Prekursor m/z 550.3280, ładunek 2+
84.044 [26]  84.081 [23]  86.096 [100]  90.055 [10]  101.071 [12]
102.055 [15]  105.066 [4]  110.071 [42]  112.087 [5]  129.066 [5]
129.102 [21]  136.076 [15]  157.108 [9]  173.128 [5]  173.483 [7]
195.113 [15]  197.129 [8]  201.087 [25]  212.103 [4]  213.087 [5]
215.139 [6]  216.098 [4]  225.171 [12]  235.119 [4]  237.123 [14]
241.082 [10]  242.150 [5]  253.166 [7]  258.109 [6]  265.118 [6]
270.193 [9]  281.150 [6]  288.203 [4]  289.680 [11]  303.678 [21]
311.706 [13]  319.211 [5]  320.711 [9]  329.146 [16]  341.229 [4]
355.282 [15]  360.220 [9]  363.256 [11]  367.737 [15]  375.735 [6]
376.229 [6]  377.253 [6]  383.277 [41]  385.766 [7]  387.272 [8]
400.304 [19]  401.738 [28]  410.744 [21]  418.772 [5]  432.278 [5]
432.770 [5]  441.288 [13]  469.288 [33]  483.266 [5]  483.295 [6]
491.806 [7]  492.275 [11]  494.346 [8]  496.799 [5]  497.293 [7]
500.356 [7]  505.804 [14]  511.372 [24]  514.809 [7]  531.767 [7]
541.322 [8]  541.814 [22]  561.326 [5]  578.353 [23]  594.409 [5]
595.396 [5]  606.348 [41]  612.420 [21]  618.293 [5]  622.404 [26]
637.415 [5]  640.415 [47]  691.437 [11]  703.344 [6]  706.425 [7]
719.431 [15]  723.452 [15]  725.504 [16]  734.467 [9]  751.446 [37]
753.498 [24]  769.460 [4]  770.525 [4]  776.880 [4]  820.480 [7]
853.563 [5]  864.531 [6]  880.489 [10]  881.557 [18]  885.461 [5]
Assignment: RLLKEIQEA
Confidence in the match: 99%
Formula: C48H86N14O15 | Calculated monoisotopic mass: 1098.6397 Da | Mass error: +1.6 ppm | Share of listed intensity explained: 45% | Backbone bonds with an ion: 7 of 8 | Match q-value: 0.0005 | Organism: Homo sapiens | Precursor neutral mass: 1098.641 Da | Residues the ladder does not order: R1-L2
Annotation: 90.055 y1 +A, 270.193 b2 +RL, 383.277 b3 +L, 511.372 b4 +K, 640.415 b5 +E, 320.711 b5++, 753.498 b6 +I, 377.253 b6++, 881.557 b7 +Q, 505.804 b8++ +E, 201.087 y2-H2O, 329.146 y3-H2O, 253.166 b2-NH3, 494.346 b4-NH3, 622.404 b5-H2O, 311.706 b5-H2O++, 864.531 b7-NH3, 432.278 b7-H2O++, 432.770 b7-NH3++, 496.799 b8-H2O++, 497.293 b8-NH3++, 355.282 a3, 612.420 a5, 725.504 a6, 853.563 a7, 541.322 precursor-H2O++, 541.814 precursor-NH3++, 84.044 immonium E-H2O, 84.081 immonium K-NH3, 86.096 immonium L/I, 101.071 immonium Q, 102.055 immonium E, 112.087 immonium R-NH3
Another precursor seems to contribute: RLAQHITYV [z=2] - 281.150 y2, 341.229 b3, 469.288 b4, 606.348 b5, 719.431 b6, 820.480 b7

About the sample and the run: The origin of the sample is Homo sapiens. Sample conditions: run type: fraction series; strain: SK-N-MC expressing HLA-A*02:01; material: cells; health: Ewing sarcoma; treatment: interferon gamma; dose: 100 IU/mL; time: 24 h; extract: HLA class I peptides (bb7.2 immunoprecipitation); fraction: 6. The peptides were analyzed without enzymatic digestion. Fragmentation by HCD; spectra measured on Orbitrap Fusion.